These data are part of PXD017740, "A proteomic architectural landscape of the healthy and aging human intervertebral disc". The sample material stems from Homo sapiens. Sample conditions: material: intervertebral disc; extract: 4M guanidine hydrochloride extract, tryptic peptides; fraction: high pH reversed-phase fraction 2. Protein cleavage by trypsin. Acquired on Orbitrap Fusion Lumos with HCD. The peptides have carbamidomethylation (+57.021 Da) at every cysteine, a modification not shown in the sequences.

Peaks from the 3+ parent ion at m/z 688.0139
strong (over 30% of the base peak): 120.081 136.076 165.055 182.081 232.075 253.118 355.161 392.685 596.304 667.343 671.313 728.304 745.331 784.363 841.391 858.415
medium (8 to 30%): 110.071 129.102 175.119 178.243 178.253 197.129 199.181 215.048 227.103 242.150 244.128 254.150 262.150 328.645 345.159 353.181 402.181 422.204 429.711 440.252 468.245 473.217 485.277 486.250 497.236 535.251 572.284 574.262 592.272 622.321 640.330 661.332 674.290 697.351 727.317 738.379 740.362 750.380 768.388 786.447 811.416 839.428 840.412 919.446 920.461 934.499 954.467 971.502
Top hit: ACLQNSAIIATPEQLQAAY (very high)
Modifications: only the fixed ones | Molecular formula: C89H144N24O30S | Mass error: -0.1 ppm | Share of listed intensity explained: 49% | From protein: Aggrecan core protein (ACAN, P16112) | Species: Homo sapiens | Measured neutral mass: 2061.020 Da | Residues whose order the peaks leave open: A1-C2, N5-S6, A10-T11, P12-A17
Interpreted peaks: 182.081 is y1 | 253.118 is y2 | 919.446 is y8 | 232.075 is b2 | 345.159 is b3 | 473.217 is b4 | 674.290 is b6 | 745.331 is b7 | 858.415 is b8 | 971.502 is b9 | 727.317 is b7-H2O | 728.304 is b7-NH3 | 841.391 is b8-NH3 | 954.467 is b9-NH3 | 355.161 is internal PEQ | 402.181 is internal CLQ | 468.245 is internal PEQL | 596.304 is internal PEQLQ | 667.343 is internal PEQLQA | 136.076 is Y immonium